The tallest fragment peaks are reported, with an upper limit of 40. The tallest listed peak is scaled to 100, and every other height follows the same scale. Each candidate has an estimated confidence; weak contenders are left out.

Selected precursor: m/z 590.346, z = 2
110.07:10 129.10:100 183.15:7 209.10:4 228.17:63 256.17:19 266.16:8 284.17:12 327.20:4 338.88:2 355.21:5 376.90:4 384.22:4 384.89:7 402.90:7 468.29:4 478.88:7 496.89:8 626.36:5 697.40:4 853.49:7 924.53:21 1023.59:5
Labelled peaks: y2 284.17; y3 355.21; y4 468.29; y6 626.36; y7 697.40; y9 853.49; y10 924.53; y11 1023.59; b2 256.17; b3 327.20; b4 384.22; y2-18 266.16; a1 129.10; a2 228.17; int(AH) 209.10; H immonium 110.07
Ranked matches:
#1 [Carbamidomethyl]-VVAGVASALAHK, probability 85%
#2 another sequence or form, probability 15%
PTMs: carbamidomethylation on the N-terminus
Elemental formula: C52H90N16O15
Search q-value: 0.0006
Measured neutral mass: 1178.677 Da
Residues the ladder does not order: S7-A8, H11-K12

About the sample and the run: Organism of origin: Rattus norvegicus. The study defines the protein composition of scent marks deposited by female rats and compares it with voided urine and clitoral gland extracts to identify the tissue origin of scent proteins. Samples come from Brown Norway and Wistar Han laboratory females and from wild-caught females, and were analysed by label-free quantitative proteomics. Experimental condition: method: nanoLC-MS/MS, data-dependent acquisition, label-free. Cleavage enzyme: trypsin.